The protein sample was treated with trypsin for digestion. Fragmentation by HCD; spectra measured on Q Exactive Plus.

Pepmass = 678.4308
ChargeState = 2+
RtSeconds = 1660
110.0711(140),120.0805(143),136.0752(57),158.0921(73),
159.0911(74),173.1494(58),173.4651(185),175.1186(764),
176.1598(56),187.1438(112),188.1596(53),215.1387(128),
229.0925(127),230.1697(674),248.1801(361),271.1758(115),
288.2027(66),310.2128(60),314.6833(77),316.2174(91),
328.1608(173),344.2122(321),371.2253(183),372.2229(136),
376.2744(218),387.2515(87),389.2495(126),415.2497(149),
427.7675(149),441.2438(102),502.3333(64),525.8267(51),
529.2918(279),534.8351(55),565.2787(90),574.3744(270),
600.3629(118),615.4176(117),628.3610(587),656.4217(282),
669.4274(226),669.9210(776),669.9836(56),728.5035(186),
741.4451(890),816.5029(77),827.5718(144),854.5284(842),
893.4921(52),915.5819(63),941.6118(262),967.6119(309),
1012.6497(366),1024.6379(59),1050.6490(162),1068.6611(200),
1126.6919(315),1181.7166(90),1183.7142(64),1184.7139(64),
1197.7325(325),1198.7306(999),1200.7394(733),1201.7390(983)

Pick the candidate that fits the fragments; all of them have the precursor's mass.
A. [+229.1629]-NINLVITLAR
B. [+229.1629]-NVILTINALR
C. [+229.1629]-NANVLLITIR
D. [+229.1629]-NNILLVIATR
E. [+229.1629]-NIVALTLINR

The answer is [+229.1629]-NANVLLITIR, option C.

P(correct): 99%
Ion assignments: 741.45 b5, 854.53 b6, 669.92 precursor-NH3++, 175.12 y1, 230.17 intact tag, 628.36 b4, 1012.65 y9, 344.21 b1, 967.61 b7, 529.29 b3, 941.61 y8, 669.43 precursor-H2O++, 1068.66 b8, 728.50 y6, 1050.65 b8-H2O, 415.25 b2, 827.57 y7, 372.22 y3-NH3, 215.14 internal IT, 389.25 y3, 600.36 a4, 615.42 y5, 271.18 y2-NH3, 187.14 internal IT-CO, 316.22 a1, 387.25 a2, 158.09 y1-NH3, 288.20 y2, 502.33 y4